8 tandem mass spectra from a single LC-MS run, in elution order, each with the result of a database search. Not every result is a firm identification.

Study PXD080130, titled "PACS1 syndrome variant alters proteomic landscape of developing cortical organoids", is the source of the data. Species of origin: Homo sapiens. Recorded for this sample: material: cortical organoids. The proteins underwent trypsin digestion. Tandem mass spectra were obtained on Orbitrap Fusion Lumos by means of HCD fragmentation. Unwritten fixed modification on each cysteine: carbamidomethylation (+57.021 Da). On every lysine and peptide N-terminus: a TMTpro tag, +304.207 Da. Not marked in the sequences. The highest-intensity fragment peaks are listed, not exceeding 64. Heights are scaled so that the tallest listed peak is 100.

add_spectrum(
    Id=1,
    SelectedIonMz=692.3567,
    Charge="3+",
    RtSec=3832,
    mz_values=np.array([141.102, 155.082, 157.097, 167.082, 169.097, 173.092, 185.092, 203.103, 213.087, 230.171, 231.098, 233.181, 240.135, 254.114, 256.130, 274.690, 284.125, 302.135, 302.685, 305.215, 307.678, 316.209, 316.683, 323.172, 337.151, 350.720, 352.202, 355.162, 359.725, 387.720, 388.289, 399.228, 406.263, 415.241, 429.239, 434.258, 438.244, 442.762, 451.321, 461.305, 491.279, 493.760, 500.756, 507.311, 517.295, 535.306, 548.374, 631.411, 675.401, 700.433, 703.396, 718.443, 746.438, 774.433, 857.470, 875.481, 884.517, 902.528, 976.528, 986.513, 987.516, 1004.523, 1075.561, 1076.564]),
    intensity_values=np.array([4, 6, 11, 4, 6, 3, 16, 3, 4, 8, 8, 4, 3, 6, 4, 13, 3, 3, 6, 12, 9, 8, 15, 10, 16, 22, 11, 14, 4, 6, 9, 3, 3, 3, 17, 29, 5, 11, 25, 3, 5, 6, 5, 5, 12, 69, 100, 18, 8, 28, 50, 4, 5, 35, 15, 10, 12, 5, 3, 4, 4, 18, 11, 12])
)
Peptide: ETPAATEAPSST[Phospho]PK
Confidence: 98%
Labelled peaks: 451.321 (y(1)); 548.374 (y(2)); 274.690 (y(2)++); 500.756 (y(6)++); 434.258 (b(1)); 535.306 (b(2)); 703.396 (b(4)); 774.433 (b(5)); 875.481 (b(6)); 1004.523 (b(7)); 1075.561 (b(8)); 631.411 (y(3)-H3PO4); 316.209 (y(3)-H3PO4++); 718.443 (y(4)-H3PO4); 359.725 (y(4)-H3PO4++); 902.528 (y(6)-H3PO4); 517.295 (b(2)-H2O); 857.470 (b(6)-H2O); 986.513 (b(7)-H2O); 406.263 (a(1)); 507.311 (a(2)); 675.401 (a(4)); 746.438 (a(5)); 976.528 (a(7)); 141.102 (int PA-CO); 155.082 (int AT-H2O); 157.097 (int PS-CO); 167.082 (int PS-H2O); 169.097 (int PA); 173.092 (int AT); 185.092 (int PS); 203.103 (int TE-CO); 213.087 (int TE-H2O); 231.098 (int TE); 240.135 (int PAA); 256.130 (int APS); 284.125 (int ATE-H2O); 302.135 (int ATE); 305.215 (tag ion); 987.516 (b(7)-H2O M+1); 1076.564 (b(8) M+1)

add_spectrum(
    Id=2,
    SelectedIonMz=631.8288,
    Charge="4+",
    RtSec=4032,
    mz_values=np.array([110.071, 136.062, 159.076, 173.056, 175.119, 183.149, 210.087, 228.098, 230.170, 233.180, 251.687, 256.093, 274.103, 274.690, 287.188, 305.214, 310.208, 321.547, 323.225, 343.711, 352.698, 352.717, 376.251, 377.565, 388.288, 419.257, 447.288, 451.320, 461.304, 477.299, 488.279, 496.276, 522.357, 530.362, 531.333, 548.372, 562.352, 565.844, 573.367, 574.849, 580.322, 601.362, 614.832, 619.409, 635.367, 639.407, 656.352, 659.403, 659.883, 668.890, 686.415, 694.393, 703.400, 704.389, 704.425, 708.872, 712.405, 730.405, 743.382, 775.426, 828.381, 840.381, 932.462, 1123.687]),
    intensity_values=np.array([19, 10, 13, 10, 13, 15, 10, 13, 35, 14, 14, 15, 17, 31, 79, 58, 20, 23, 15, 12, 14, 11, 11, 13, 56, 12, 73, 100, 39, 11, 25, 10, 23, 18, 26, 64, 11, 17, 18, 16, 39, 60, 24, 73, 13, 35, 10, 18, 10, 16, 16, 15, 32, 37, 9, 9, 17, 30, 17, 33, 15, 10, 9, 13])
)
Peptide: GGS[Phospho]LESDGCPKEPAK
Confidence: 99%
Labelled peaks: 451.320 (y(1)); 522.357 (y(2)); 619.409 (y(3)); 310.208 (y(3)++); 639.407 (y(6)++); 419.257 (b(2)); 828.381 (b(5)); 488.279 (b(3)-H3PO4); 601.362 (b(4)-H3PO4); 730.405 (b(5)-H3PO4); 932.462 (b(7)-H3PO4); 659.403 (int PKE); 305.214 (tag ion)

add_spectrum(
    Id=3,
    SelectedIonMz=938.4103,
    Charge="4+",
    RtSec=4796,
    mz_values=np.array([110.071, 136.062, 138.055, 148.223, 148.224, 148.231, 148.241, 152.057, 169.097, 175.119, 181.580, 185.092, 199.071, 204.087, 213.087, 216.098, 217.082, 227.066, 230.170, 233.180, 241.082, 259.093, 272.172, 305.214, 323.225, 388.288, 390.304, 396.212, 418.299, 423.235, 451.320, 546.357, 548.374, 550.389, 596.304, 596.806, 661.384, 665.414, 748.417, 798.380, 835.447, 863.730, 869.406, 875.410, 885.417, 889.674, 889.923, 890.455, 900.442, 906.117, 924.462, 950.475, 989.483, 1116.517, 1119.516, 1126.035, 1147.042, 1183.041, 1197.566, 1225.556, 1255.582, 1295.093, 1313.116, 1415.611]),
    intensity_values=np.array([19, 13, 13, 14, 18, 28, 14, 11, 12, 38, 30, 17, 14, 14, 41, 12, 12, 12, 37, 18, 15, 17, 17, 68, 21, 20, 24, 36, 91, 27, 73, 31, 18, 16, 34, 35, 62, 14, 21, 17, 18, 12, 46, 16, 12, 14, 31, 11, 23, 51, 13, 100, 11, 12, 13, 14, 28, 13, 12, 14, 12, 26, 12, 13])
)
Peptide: LQDSSDPDTGSEEEGSSRLS[Phospho]PPHS[Phospho]PRDFTR
Confidence: 45%
Other contenders: LQDSSDPDTGS[Phospho]EEEGSSRLSPPHS[Phospho]PRDFTR (10%); LQDSSDPDTGSEEEGSS[Phospho]RLSPPHS[Phospho]PRDFTR (10%); LQDSSDPDTGSEEEGS[Phospho]SRLSPPHS[Phospho]PRDFTR (10%)
Labelled peaks for the leading candidate: 175.119 (y(1)); 423.235 (y(3)); 396.212 (y(6)++); 418.299 (b(1)); 546.357 (b(2)); 661.384 (b(3)); 748.417 (b(4)); 835.447 (b(5)); 950.475 (b(6)); 596.304 (y(10)-H3PO4++); 390.304 (a(1)); 110.071 (Imm-H); 305.214 (tag ion); 596.806 (y(10)-H3PO4++ M+1)

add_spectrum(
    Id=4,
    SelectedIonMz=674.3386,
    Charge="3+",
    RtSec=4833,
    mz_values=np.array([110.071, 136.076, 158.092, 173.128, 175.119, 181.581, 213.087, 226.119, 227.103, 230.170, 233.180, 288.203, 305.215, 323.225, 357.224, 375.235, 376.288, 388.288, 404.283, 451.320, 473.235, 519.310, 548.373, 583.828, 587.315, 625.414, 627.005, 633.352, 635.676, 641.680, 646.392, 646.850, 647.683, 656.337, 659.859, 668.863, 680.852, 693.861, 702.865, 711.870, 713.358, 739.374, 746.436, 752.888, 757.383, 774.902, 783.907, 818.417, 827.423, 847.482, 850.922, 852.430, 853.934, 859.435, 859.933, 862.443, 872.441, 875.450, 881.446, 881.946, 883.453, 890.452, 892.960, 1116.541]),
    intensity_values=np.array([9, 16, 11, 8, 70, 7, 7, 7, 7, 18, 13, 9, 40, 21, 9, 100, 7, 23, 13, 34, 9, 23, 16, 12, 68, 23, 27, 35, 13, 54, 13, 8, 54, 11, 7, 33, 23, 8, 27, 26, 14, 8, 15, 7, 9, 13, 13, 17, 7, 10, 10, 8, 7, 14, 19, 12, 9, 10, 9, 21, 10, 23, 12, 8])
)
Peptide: VDNLTYRTS[Phospho]PDSLR
Confidence: 95%
Labelled peaks: 175.119 (y(1)); 288.203 (y(2)); 375.235 (y(3)); 587.315 (y(5)); 404.283 (b(1)); 519.310 (b(2)); 633.352 (b(3)); 746.436 (b(4)); 847.482 (b(5)); 583.828 (b(7)++); 158.092 (y(1)-NH3); 357.224 (y(3)-H2O); 473.235 (y(4)-NH3); 656.337 (y(6)-H3PO4); 757.383 (y(7)-H3PO4); 702.865 (y(12)-H3PO4++); 668.863 (b(9)-H3PO4++); 774.902 (b(11)-H3PO4++); 818.417 (b(12)-H3PO4++); 376.288 (a(1)); 641.680 (prec-H3PO4+++); 213.087 (int PD); 136.076 (Imm-Y); 305.215 (tag ion)

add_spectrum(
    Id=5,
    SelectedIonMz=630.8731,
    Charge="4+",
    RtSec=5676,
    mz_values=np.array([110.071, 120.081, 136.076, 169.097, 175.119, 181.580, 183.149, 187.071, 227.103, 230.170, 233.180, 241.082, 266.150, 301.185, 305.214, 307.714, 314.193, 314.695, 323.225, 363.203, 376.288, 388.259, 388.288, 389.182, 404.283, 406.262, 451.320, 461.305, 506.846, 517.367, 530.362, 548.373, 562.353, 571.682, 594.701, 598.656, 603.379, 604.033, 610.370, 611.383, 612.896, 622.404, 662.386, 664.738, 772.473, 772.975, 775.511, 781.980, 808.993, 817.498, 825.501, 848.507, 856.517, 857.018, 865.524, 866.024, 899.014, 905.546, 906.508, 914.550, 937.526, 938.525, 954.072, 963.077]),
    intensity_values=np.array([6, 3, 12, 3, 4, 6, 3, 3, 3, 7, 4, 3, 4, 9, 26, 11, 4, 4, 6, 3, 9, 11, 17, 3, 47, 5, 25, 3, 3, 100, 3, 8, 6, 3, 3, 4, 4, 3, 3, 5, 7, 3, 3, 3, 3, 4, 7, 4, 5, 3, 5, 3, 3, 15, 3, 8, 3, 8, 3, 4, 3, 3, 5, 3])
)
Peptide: VLPPPAGYVPIRT[Phospho]PARK
Confidence: 90%
Labelled peaks: 451.320 (y(1)); 775.511 (y(4)); 388.259 (y(4)++); 404.283 (b(1)); 517.367 (b(2)); 612.896 (y(8)-H3PO4++); 772.473 (y(11)-H3PO4++); 856.517 (y(13)-H3PO4++); 376.288 (a(1)); 169.097 (int PA); 266.150 (int PPA); 363.203 (int PPPA); 389.182 (int PAGY); 136.076 (Imm-Y); 305.214 (tag ion); 772.975 (y(11)-H3PO4++ M+1)

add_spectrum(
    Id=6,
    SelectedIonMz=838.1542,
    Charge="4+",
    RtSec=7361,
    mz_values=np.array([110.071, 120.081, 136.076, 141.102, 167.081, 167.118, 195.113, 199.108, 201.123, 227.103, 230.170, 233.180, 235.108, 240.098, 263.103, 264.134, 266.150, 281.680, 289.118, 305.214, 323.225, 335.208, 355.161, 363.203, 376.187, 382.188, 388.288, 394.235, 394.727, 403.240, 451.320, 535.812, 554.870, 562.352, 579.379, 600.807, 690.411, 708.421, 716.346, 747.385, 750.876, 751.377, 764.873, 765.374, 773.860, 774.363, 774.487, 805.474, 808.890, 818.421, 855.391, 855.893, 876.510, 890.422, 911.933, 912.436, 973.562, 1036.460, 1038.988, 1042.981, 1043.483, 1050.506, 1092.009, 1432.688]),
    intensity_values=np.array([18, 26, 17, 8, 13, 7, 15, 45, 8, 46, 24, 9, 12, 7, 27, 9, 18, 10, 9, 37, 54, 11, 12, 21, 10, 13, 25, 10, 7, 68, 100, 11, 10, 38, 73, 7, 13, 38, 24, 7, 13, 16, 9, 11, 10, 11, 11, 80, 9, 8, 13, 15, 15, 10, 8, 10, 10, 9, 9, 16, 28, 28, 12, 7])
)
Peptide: FDIYDPFHPTDEAYS[Phospho]PPPAPEQK
Confidence: 40%
Other contenders: FDIY[Phospho]DPFHPTDEAYSPPPAPEQK (35%); FDIYDPFHPT[Phospho]DEAYSPPPAPEQK (10%)
Labelled peaks for the leading candidate: 451.320 (y(1)); 579.379 (y(2)); 708.421 (y(3)); 805.474 (y(4)); 403.240 (y(4)++); 876.510 (y(5)); 973.562 (y(6)); 535.812 (y(7)++); 562.352 (y(2)-NH3); 281.680 (y(2)-NH3++); 690.411 (y(3)-H2O); 394.235 (y(4)-H2O++); 394.727 (y(4)-NH3++); 1042.981 (b(15)-H3PO4++); 167.118 (int PP-CO); 195.113 (int PP); 199.108 (int PT); 227.103 (int PE); 235.108 (int AY); 266.150 (int PPA); 355.161 (int PEQ); 363.203 (int PPPA); 382.188 (int PFH); 110.071 (Imm-H); 120.081 (Imm-F); 136.076 (Imm-Y); 305.214 (tag ion); 1043.483 (b(15)-H3PO4++ M+1)

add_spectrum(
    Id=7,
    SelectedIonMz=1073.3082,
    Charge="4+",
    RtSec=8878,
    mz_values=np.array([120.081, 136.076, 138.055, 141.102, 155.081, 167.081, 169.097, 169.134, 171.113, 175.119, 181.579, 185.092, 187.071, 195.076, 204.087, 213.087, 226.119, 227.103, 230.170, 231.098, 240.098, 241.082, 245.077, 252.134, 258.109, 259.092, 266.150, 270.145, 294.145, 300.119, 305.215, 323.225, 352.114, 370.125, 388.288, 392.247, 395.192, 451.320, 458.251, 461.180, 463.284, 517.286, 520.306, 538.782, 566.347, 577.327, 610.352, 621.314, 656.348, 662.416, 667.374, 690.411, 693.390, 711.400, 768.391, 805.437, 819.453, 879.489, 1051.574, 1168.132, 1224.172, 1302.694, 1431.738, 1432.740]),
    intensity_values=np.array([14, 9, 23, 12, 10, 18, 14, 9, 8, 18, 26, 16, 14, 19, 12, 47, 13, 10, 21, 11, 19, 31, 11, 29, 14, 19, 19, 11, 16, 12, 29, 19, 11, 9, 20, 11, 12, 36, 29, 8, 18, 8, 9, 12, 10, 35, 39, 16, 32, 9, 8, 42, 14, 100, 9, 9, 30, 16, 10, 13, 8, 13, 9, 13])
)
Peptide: SAFTPATATGSS[Phospho]PSPVLGQGEKVEGLQAQALYPWR
Confidence: 35%
Other contenders: SAFTPATATGSSPS[Phospho]PVLGQGEKVEGLQAQALYPWR (30%); SAFTPATATGS[Phospho]SPSPVLGQGEKVEGLQAQALYPWR (10%); SAFTPATAT[Phospho]GSSPSPVLGQGEKVEGLQAQALYPWR (5%)
Labelled peaks for the leading candidate: 175.119 (y(1)); 458.251 (y(3)); 621.314 (y(4)); 805.437 (y(6)); 1302.694 (y(11)); 1431.738 (y(12)); 1224.172 (y(19)++); 392.247 (b(1)); 463.284 (b(2)); 610.352 (b(3)); 711.400 (b(4)); 879.489 (b(6)); 1051.574 (b(8)); 693.390 (b(4)-H2O); 252.134 (int TPA-H2O); 270.145 (int TPA); 120.081 (Imm-F); 136.076 (Imm-Y); 305.215 (tag ion); 1432.740 (y(12) M+1)

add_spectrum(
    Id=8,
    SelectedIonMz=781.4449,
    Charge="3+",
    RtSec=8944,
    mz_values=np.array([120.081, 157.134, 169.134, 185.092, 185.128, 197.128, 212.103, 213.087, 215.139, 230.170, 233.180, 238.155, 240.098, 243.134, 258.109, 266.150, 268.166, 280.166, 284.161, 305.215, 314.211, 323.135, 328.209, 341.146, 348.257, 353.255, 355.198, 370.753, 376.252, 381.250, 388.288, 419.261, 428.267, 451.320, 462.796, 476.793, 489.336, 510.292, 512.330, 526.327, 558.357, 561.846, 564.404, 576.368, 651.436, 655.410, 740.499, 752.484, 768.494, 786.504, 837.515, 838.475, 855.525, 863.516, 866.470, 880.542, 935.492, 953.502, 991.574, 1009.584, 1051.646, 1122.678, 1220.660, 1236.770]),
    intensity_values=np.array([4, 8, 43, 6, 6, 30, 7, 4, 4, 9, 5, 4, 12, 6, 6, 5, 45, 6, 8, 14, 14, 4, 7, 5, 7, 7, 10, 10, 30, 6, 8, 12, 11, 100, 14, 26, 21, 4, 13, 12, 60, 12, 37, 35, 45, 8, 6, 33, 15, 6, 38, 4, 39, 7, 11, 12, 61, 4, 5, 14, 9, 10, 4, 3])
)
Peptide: ALS[Phospho]PLSPVAIEQTSLK
Confidence: 98%
Labelled peaks: 451.320 (y(1)); 564.404 (y(2)); 651.436 (y(3)); 752.484 (y(4)); 880.542 (y(5)); 1009.584 (y(6)); 1122.678 (y(7)); 376.252 (b(1)); 489.336 (b(2)); 866.470 (b(5)); 953.502 (b(6)); 1220.660 (b(9)); 863.516 (y(5)-NH3); 991.574 (y(6)-H2O); 558.357 (b(3)-H3PO4); 655.410 (b(4)-H3PO4); 768.494 (b(5)-H3PO4); 855.525 (b(6)-H3PO4); 935.492 (b(6)-H2O); 1051.646 (b(8)-H3PO4); 348.257 (a(1)); 838.475 (a(5)); 157.134 (int AI-CO); 169.134 (int PV-CO); 185.092 (int SP); 185.128 (int AI); 197.128 (int PV); 215.139 (int IE-CO); 240.098 (int EQ-H2O); 243.134 (int IE); 258.109 (int EQ); 266.150 (int SPV-H2O); 268.166 (int PVA); 284.161 (int SPV); 355.198 (int SPVA); 381.250 (int PVAI); 510.292 (int PVAIE); 305.215 (tag ion)